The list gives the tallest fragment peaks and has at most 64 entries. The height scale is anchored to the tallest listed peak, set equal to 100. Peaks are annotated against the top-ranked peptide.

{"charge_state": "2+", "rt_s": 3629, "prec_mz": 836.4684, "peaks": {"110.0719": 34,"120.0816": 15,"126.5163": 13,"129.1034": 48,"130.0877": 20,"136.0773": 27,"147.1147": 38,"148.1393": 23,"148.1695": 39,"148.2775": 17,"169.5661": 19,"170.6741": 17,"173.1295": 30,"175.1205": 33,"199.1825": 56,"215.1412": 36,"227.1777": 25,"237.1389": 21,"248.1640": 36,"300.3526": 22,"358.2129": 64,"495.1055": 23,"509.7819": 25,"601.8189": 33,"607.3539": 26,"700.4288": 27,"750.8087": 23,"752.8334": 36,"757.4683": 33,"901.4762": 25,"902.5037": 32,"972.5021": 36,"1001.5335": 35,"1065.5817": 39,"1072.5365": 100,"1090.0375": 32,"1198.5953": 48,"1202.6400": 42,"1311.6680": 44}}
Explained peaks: 147.11 -> y1 +K, 248.16 -> y2 +T, 700.43 -> y6, 902.50 -> y8 +MA, 1065.58 -> y9 +Y, 1202.64 -> y10 +H, 601.82 -> y10++, 227.18 -> b2 +LI, 607.35 -> b6, 901.48 -> b8 +YM, 972.50 -> b9 +A, 1198.60 -> b11 +PE, 1311.67 -> b12 +I, 129.10 -> y1-H2O, 130.09 -> y1-NH3, 199.18 -> a2, 215.14 -> LT internal, 110.07 -> Imm-H, 136.08 -> Imm-Y
Interpretation: LIGSVHYMAPEILTK
ID confidence: 0.99
Also possible: nothing close
Chemical formula: C77H126N18O21S
Precursor mass error: +9.4 ppm
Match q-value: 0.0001

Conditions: The peptides result from digestion with trypsin. Tandem mass spectra were obtained on Orbitrap Fusion by means of HCD fragmentation.